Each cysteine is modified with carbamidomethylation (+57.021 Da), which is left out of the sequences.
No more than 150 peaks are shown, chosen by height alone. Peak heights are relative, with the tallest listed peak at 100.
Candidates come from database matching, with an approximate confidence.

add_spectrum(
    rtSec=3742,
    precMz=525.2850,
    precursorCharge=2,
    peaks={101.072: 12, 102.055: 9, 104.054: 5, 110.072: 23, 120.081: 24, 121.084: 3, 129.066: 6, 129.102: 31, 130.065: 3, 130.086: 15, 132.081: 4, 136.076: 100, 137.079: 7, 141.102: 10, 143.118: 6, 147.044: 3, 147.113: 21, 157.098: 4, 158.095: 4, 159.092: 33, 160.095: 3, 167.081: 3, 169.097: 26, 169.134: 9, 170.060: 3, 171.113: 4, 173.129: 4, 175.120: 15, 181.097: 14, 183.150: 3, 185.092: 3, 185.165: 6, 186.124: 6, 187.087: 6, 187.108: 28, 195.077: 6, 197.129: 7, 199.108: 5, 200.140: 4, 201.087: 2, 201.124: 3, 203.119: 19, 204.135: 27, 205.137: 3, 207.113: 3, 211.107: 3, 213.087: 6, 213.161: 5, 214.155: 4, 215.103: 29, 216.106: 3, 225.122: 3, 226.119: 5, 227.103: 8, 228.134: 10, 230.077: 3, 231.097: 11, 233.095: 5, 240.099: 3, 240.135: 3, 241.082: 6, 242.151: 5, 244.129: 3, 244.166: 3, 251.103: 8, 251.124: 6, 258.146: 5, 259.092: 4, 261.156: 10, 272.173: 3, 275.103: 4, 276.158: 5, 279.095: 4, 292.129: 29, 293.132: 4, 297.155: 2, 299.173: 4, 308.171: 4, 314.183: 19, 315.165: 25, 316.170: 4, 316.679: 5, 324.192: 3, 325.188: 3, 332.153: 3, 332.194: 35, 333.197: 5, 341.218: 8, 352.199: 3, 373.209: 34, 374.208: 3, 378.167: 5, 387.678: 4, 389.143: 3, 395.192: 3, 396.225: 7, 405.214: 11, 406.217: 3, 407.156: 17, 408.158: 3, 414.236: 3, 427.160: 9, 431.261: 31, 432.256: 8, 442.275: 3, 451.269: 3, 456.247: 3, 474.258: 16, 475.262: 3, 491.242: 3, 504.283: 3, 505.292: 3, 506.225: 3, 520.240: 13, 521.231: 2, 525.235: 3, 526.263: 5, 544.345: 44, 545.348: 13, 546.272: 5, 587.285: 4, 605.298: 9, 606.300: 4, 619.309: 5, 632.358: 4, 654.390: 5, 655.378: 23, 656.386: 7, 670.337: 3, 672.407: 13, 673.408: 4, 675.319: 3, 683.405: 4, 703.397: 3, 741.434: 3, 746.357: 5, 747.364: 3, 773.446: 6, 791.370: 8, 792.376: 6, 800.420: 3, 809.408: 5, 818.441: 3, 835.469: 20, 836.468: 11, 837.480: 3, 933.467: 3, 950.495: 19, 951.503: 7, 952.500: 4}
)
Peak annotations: 147.113 y1, 204.135 y2, 332.194 y3, 431.261 y4, 544.345 y5, 672.407 y6, 835.469 y7, 950.495 y8, 215.103 b2, 378.167 b3, 506.225 b4, 619.309 b5, 129.102 y1-H2O, 130.086 y1-NH3, 186.124 y2-H2O, 314.183 y3-H2O, 315.165 y3-NH3, 414.236 y4-NH3, 655.378 y6-NH3, 818.441 y7-NH3, 933.467 y8-NH3, 187.108 a2, 341.218 internal QLV, 405.214 internal YQL, 407.156 internal DYQ, 504.283 internal YQLV, 520.240 internal DYQL, 101.072 imm Q, 136.076 imm Y, 137.079 imm Y iso1, 205.137 y2 iso1, 216.106 b2 iso1, 316.170 y3-NH3 iso1, 333.197 y3 iso1, 406.217 internal YQL iso1, 408.158 internal DYQ iso1, 545.348 y5 iso1, 656.386 y6-NH3 iso1, 673.408 y6 iso1, 836.468 y7 iso1, 951.503 y8 iso1, 952.500 y8 iso2
Match: VDYQLVQGK
Confidence: high, 99%
Chemical formula: C47H76N12O15
Monoisotopic mass: 1048.5553 Da
Matched intensity: 49%
Bonds covered: 8 of 8
Precursor neutral mass: 1048.555 Da

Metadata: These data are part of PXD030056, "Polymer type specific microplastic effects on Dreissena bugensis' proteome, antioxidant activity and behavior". Sample origin: Dreissena rostriformis bugensis. Conditions of this sample: material: digestive gland. Proteins were digested with trypsin. These spectra were measured on Q Exactive HF-X.